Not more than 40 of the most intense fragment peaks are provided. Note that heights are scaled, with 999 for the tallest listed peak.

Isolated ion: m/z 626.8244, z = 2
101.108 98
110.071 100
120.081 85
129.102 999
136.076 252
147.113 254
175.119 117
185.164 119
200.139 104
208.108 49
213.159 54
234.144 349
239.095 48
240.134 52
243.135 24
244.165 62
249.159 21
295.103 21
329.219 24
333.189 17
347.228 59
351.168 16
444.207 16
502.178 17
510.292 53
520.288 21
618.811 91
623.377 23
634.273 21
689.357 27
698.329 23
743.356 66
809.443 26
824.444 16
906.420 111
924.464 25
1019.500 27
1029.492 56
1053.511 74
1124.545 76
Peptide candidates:
#1 KAEDGELYISK (prob. 0.99)
PTMs: none; Calculated mass: 1251.6347 Da; Share of listed intensity explained: 72%; Bonds covered: 9 of 10; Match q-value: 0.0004
Annotation: 101.108 -> a1; 129.102 -> y1-H2O; 136.076 -> imm Y; 147.113 -> y1; 200.139 -> b2; 234.144 -> y2; 243.135 -> int(EL); 329.219 -> y3-H2O; 347.228 -> y3; 444.207 -> b4; 510.292 -> y4; 623.377 -> y5; 743.356 -> b7; 809.443 -> y7; 906.420 -> b8; 924.464 -> y8; 1019.500 -> b9; 1053.511 -> y9; 1124.545 -> y10

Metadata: Proteolytic enzyme: trypsin. The instrument used was Q Exactive HF.